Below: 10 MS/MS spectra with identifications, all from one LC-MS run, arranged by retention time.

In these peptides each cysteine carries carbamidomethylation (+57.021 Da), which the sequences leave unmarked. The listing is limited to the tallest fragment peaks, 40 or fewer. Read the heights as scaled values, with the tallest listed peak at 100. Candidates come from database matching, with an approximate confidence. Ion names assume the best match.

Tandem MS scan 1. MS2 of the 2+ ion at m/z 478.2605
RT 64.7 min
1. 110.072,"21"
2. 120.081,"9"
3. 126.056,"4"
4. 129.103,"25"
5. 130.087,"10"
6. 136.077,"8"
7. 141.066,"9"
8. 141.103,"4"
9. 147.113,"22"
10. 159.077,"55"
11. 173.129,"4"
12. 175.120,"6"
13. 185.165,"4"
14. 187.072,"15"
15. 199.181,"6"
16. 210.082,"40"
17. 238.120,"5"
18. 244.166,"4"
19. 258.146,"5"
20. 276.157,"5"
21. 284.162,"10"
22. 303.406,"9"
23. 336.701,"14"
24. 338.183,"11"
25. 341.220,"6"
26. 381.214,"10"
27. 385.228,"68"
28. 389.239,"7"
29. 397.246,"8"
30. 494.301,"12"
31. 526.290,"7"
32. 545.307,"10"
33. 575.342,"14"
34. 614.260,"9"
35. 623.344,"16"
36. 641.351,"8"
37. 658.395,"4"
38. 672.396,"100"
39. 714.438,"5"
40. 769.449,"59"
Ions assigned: y6 = 672.396 | y7^2 = 385.228 | y7 = 769.449 | a2 = 159.077 | y1-H2O = 129.103 | y1 = 147.113 | internal PPSVLE = 623.344 | b2 = 187.072 | y6^2 = 336.701 | y5 = 575.342 | internal PPSVL = 494.301 | y1-NH3 = 130.087 | internal PPSV = 381.214 | internal PSV = 284.162 | internal PSVL = 397.246 | y3 = 389.239 | internal PSVLE = 526.290 | y2-H2O = 258.146 | y2 = 276.157
Assignment: DAPPSVLEK
Confidence: very high, 99%
Molecular formula: C42H70N10O15
Monoisotopic mass: 954.5022 Da
Mass error: +4.4 ppm
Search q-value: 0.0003
Residues the ladder does not order: D1-A2, S5-V6

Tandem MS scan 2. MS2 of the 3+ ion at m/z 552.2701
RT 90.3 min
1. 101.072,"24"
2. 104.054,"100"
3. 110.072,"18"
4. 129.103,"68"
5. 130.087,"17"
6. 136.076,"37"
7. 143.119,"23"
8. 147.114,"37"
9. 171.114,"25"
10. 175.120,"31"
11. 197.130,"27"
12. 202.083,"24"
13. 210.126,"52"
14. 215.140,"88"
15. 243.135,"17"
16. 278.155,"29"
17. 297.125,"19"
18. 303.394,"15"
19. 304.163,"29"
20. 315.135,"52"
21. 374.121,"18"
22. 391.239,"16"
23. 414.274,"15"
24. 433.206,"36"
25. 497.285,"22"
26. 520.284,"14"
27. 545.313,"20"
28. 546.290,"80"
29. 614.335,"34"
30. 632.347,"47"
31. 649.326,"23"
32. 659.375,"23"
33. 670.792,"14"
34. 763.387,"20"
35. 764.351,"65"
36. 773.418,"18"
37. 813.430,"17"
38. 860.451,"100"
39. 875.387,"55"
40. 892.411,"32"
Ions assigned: Imm-M = 104.054 | y1-H2O = 129.103 | y6 = 764.351 | y7-NH3 = 875.387 | b6 = 632.347 | y1 = 147.114 | b6-H2O = 614.335 | y7 = 892.411 | y2 = 278.155 | Imm-Q = 101.072 | y5 = 649.326 | b5 = 545.313 | b7 = 763.387 | internal DEE = 374.121 | y1-NH3 = 130.087 | y3 = 391.239 | b4 = 414.274 | y4 = 520.284
Assignment: KLTAMSMQDEELMK
Confidence: very high, 99%
Molecular formula: C68H119N17O24S3
Monoisotopic mass: 1653.7776 Da
Mass error: +6.6 ppm
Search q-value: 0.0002
Residues the ladder does not order: K1-A4

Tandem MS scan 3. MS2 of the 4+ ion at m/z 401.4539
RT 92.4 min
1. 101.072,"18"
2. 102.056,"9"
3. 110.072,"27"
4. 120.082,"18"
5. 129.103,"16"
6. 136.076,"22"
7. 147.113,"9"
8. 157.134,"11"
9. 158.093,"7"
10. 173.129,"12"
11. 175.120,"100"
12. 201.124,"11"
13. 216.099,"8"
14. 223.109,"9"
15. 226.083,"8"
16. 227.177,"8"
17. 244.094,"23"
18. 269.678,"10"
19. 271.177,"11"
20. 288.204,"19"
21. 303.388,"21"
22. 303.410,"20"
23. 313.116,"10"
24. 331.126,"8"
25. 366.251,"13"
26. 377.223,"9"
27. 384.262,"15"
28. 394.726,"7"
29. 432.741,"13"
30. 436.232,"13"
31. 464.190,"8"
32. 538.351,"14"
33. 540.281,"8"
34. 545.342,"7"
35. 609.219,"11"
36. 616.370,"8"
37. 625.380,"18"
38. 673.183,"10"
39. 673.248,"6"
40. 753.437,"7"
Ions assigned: y1 = 175.120 | Imm-H = 110.072 | b2 = 244.094 | Imm-Y = 136.076 | y2 = 288.204 | y5 = 625.380 | Imm-Q = 101.072 | y3-NH3 = 384.262 | y4 = 538.351 | y8-NH3^2 = 432.741 | b5 = 609.219 | y2-NH3 = 271.177 | y4^2 = 269.678 | b3-H2O = 313.116 | y7^2 = 377.223 | Imm-E = 102.056 | b3 = 331.126 | a2 = 216.099 | internal LL = 227.177 | b2-H2O = 226.083 | y7 = 753.437 | y1-NH3 = 158.093
Assignment: NESYDIQGASHLLR
Confidence: very high, 99%
Molecular formula: C68H107N21O24
Monoisotopic mass: 1601.7798 Da
Mass error: +4.2 ppm
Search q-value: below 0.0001
Residues the ladder does not order: N1-E2, Y4-D5, I6-Q7, G8-A9, H11-L12

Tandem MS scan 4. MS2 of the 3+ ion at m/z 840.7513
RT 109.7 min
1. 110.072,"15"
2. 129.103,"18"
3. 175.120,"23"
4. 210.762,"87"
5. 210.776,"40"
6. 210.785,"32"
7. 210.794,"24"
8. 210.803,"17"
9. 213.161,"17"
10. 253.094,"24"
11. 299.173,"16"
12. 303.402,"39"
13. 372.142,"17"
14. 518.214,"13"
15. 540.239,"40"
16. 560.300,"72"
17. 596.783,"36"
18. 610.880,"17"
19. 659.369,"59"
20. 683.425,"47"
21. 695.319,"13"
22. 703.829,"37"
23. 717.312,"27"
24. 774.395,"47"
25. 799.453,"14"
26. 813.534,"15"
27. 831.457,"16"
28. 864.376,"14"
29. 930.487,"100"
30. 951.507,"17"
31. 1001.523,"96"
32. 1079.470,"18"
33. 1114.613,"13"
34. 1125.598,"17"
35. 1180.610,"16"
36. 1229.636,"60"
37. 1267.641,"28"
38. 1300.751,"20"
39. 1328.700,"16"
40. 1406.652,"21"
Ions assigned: y8 = 930.487 | y9 = 1001.523 | y4 = 560.300 | y11 = 1229.636 | y5 = 659.369 | y6 = 774.395 | b9^2 = 540.239 | b12^2 = 703.829 | b10^2 = 596.783 | b6 = 717.312 | b2 = 253.094 | b12 = 1406.652 | b9 = 1079.470 | y1-H2O = 129.103 | internal LV = 213.161 | b3-H2O = 372.142 | y12 = 1328.700 | Imm-H = 110.072 | b7 = 864.376 | y10 = 1114.613 | b4 = 518.214 | b12-NH3^2 = 695.319
Assignment: DHHQAQFTNLVDIAGVDVPCRK
Confidence: high, 90%
Molecular formula: C108H170N34O34S
Monoisotopic mass: 2519.2339 Da
Mass error: -0.7 ppm
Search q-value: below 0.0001
Residues the ladder does not order: D1-H2, H3-Q4, A5-Q6, T8-N9, G15-V16, P19-K22

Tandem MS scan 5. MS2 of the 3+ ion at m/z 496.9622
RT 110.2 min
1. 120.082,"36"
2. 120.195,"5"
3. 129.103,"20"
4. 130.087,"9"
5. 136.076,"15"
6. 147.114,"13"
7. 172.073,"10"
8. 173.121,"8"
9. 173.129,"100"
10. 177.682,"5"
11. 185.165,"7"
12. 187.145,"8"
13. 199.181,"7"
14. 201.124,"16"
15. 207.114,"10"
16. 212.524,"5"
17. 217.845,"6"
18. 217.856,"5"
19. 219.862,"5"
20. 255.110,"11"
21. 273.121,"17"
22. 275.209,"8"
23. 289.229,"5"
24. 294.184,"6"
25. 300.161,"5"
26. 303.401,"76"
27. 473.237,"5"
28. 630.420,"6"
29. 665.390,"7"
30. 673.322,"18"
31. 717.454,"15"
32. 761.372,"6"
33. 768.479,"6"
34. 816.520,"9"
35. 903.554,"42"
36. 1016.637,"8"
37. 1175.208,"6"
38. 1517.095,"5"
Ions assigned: a2 = 173.129 | y8 = 903.554 | y1-H2O = 129.103 | internal GNT = 273.121 | b2 = 201.124 | y6 = 717.454 | y1 = 147.114 | internal GNT-H2O = 255.110 | internal GN = 172.073 | y7 = 816.520 | y1-NH3 = 130.087 | y9 = 1016.637 | y2 = 275.209 | y5 = 630.420 | b5 = 473.237
Assignment: SLGNTISVSELLKK
Confidence: very high, 99%
Molecular formula: C65H117N17O22
Monoisotopic mass: 1487.8559 Da
Mass error: +5.9 ppm
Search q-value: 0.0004
Residues the ladder does not order: S1-L2, G3-T5, E10-L12

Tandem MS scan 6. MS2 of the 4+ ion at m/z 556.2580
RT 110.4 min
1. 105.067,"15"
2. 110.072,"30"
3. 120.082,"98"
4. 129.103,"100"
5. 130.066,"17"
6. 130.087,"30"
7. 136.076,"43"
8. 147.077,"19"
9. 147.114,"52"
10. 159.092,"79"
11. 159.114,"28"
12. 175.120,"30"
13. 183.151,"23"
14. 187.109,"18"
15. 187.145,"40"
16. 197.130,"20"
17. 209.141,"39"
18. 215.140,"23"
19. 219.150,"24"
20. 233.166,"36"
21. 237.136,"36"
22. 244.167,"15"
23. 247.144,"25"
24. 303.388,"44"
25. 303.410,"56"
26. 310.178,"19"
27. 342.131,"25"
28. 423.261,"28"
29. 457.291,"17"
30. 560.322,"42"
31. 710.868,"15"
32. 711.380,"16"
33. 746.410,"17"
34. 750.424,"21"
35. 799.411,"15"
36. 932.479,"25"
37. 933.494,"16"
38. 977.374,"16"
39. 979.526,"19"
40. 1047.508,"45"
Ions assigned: y1-H2O = 129.103 | Imm-W = 159.092 | y1 = 147.114 | y7 = 1047.508 | Imm-Y = 136.076 | y4 = 560.322 | Imm-H = 110.072 | y1-NH3 = 130.087 | a2 = 159.114 | y3 = 423.261 | y6 = 932.479 | y2-NH3^2 = 147.077 | y2 = 310.178 | b2 = 187.109 | y5 = 746.410
Assignment: VSCKDEAGNDVDWWHLYK
Confidence: high, 90%
Molecular formula: C99H140N26O31S
Monoisotopic mass: 2220.9899 Da
Mass error: +5.9 ppm
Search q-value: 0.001
Residues the ladder does not order: V1-S2, C3-V11

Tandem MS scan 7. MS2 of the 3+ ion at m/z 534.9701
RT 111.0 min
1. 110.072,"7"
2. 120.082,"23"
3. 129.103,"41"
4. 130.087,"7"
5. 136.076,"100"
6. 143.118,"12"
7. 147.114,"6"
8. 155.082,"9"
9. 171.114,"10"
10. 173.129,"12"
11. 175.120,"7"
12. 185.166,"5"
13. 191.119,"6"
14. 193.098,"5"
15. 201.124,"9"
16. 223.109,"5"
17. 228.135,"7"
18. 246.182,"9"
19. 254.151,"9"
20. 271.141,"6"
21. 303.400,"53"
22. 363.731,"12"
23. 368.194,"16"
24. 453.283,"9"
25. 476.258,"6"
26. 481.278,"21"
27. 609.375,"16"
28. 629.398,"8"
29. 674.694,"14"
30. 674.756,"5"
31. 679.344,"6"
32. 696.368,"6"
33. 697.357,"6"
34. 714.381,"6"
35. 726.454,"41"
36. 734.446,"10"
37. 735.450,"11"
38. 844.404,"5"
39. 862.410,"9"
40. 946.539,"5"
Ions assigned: Imm-Y = 136.076 | y7 = 726.454 | internal PGVNL = 481.278 | internal PGVN = 368.194 | internal PGVNLK = 609.375 | a2 = 173.129 | y7^2 = 363.731 | b2 = 201.124 | y2 = 246.182 | internal PGV = 254.151 | y6 = 629.398 | internal GVN = 271.141 | b8-H2O = 696.368 | b8-NH3 = 697.357 | b8 = 714.381 | y9 = 946.539
Assignment: VTGLNATGYPGVNLKV
Confidence: high, 90%
Molecular formula: C72H119N19O22
Monoisotopic mass: 1601.8777 Da
Mass error: +6.7 ppm
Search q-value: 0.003
Residues the ladder does not order: V1-T2, G3-T7, G11-L14, K15-V16

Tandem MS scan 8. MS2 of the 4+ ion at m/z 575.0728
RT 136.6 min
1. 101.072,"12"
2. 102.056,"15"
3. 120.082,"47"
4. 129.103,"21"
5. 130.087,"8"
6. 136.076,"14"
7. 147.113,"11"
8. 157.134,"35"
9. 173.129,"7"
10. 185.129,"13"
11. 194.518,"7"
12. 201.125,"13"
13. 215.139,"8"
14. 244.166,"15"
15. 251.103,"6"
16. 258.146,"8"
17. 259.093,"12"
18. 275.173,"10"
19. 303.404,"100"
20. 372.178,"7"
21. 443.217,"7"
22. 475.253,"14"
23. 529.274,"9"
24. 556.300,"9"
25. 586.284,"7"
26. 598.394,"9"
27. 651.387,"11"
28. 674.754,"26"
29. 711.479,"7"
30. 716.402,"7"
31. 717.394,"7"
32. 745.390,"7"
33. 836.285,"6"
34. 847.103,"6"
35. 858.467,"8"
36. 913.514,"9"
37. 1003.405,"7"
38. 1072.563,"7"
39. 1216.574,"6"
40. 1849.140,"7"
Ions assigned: a2 = 157.134 | y1-H2O = 129.103 | Imm-E = 102.056 | y4 = 475.253 | b2 = 185.129 | Imm-Q = 101.072 | y1 = 147.113 | y2 = 275.173 | b5 = 556.300 | y1-NH3 = 130.087 | y2-NH3 = 258.146 | y9 = 1072.563 | b4 = 443.217 | internal IEE = 372.178 | y5-NH3 = 586.284 | y6 = 716.402
Assignment: AIEELISLLDKEQVLQAEQK
Confidence: high, 90%
Molecular formula: C101H173N25O35
Monoisotopic mass: 2296.2526 Da
Mass error: +4.1 ppm
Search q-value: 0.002
Residues the ladder does not order: A1-I2, I6-K11, E12-V14, L15-Q16, A17-E18

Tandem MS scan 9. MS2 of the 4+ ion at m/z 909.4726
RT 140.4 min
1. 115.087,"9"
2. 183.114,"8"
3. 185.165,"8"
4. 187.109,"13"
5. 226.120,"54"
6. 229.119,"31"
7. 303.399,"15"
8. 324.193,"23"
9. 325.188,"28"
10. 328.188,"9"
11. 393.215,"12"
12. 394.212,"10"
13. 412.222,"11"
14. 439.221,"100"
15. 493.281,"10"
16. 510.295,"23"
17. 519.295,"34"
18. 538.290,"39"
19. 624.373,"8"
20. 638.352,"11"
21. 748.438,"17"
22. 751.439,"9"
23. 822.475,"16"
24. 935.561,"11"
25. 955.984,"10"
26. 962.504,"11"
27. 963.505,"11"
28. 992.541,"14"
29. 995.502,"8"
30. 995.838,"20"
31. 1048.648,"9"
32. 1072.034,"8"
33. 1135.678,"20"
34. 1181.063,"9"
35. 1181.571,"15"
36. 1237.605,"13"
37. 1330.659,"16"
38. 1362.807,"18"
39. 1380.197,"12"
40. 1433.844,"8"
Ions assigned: b4 = 439.221 | internal PQ = 226.120 | b5 = 538.290 | y4 = 519.295 | internal LD = 229.119 | internal PQV = 325.188 | b3 = 324.193 | a5 = 510.295 | y25^3 13C = 995.838 | y22^2 = 1330.659 | y19^2 13C = 1181.571 | internal VS = 187.109 | y20^2 = 1237.605 | y23^2 = 1380.197 | internal PQVS = 412.222 | y15^2 = 955.984 | internal VLD = 328.188 | y19^2 = 1181.063 | y17^2 = 1072.034 | a2 = 183.114 | internal PQVSVI = 624.373 | y25^3 = 995.502
Assignment: (pyro)-QVLDVLPQVSVISMTMPNKHYFNFDTKPFQK
Confidence: high, 90%
Molecular formula: C168H256N40O46S2
Monoisotopic mass: 3633.8364 Da
Mass error: +6.8 ppm
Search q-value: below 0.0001
Residues the ladder does not order: Q1-L3, P7-Q8, S10-V11, S13-M14, T15-M16, P17-K27, P28-K31
Apparently also in the isolation window: VLTAAGGLSLLALGVYTAK, 2+, precursor 909.55. Ions: y6 = 638.352 | y7 = 751.439 | y8 = 822.475 | y9 = 935.561 | y10 = 1048.648 | y11 = 1135.678 | y14 = 1362.807 | y15 = 1433.844

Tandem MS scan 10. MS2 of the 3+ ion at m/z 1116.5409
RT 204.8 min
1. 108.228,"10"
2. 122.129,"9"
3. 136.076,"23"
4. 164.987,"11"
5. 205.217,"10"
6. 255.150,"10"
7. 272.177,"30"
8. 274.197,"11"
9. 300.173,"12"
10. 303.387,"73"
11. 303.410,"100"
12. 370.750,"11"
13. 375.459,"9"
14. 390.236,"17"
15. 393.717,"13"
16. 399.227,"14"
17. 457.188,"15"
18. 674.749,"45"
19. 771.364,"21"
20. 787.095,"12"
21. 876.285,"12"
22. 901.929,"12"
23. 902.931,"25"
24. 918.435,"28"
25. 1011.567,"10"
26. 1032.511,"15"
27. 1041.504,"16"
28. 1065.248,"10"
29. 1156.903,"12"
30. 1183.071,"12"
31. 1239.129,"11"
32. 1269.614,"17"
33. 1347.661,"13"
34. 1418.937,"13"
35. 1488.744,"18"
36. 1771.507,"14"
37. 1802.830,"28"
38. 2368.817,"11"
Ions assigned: a2 = 272.177 | y17 = 1802.830 | y8 = 918.435 | Imm-Y = 136.076 | y7 = 771.364 | y14 = 1488.744 | b12 = 1269.614 | y4 = 390.236 | b10 = 1041.504 | internal PGCAA = 457.188 | internal LGVE = 399.227 | b2 = 300.173 | y17^2 = 901.929 | y23^2 = 1239.129
Assignment: WLGDQAEALGVEIYPGCAASEVLFHEDGSVK
Confidence: high, 90%
Molecular formula: C149H223N37O49S
Monoisotopic mass: 3346.5816 Da
Mass error: +5.8 ppm
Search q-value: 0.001
Residues the ladder does not order: W1-L2, G3-A8, L9-G10, V11-E12, I13-Y14, P15-C17, A18-L23, H25-D27, G28-K31

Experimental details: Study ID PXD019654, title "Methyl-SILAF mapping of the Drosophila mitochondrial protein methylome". Species: Drosophila melanogaster. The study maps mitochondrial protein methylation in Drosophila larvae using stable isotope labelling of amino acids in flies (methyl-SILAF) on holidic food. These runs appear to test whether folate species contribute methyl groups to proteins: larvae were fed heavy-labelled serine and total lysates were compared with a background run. Digestion: trypsin. Tandem mass spectra were obtained by HCD.